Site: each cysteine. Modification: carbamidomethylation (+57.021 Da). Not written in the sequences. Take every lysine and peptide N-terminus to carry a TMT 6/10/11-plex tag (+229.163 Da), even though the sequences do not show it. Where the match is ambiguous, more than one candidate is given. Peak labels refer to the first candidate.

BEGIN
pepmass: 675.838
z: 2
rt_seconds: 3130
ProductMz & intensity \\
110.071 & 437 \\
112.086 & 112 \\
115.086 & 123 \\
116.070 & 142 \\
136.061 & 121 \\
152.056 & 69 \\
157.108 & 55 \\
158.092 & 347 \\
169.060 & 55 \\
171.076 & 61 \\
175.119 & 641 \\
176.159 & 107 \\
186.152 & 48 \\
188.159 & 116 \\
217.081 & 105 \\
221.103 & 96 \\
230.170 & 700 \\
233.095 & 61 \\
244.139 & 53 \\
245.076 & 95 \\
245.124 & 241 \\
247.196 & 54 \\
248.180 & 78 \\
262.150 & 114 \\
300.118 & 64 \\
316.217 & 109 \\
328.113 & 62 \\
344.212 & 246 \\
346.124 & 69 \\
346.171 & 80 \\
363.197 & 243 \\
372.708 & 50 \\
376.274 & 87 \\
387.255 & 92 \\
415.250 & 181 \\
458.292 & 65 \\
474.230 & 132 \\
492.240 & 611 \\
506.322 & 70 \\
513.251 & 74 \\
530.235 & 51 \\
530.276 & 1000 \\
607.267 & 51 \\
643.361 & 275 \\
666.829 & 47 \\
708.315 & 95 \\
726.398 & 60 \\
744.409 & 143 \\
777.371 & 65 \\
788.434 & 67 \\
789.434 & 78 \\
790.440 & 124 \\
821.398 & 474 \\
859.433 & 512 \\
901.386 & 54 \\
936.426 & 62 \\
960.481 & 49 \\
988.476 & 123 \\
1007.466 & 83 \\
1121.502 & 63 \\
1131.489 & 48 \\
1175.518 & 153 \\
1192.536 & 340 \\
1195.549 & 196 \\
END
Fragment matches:
530.276 b3
230.170 cleaved tag
175.119 y1
492.240 y4
859.433 b6
821.398 y7
158.092 y1-NH3
643.361 b4
344.212 b1
363.197 y3
245.124 y2-NH3
415.250 b2
744.409 b5
474.230 y4-H2O
988.476 b7
262.150 y2
112.086 imm(R-NH3)
316.217 a1
217.081 internal-TD
245.076 internal-DE
708.315 y6
387.255 a2
1007.466 y9
346.171 y3-NH3
513.251 b3-NH3
346.124 internal-TDE
328.113 internal-TDE-H2O
936.426 y8
726.398 b5-H2O
157.108 y1-H2O
244.139 y2-H2O
607.267 y5
960.481 a7
666.829 precursor-H2O^2
Rank 1: NADLTDETSR, 99%
Molecular formula: C51[13C]4H92N15[15N]O23
Calculated monoisotopic mass: 1349.6626 Da
Explained intensity: 70%
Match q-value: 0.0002
Protein match: YEATS domain-containing protein 2 (YEATS2, Q9ULM3)
Taxon: Homo sapiens
Measured neutral mass: 1349.661 Da
Order not fixed by the main ion series: none

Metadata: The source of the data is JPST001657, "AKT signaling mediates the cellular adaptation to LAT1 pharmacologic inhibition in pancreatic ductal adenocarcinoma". Species of origin: Homo sapiens. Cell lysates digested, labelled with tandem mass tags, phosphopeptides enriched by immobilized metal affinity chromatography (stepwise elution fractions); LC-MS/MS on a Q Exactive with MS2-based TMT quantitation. Sample details: strain: MIA PaCa-2; material: cells. Peptides were produced with trypsin as the protease. Analysis was carried out on Q Exactive.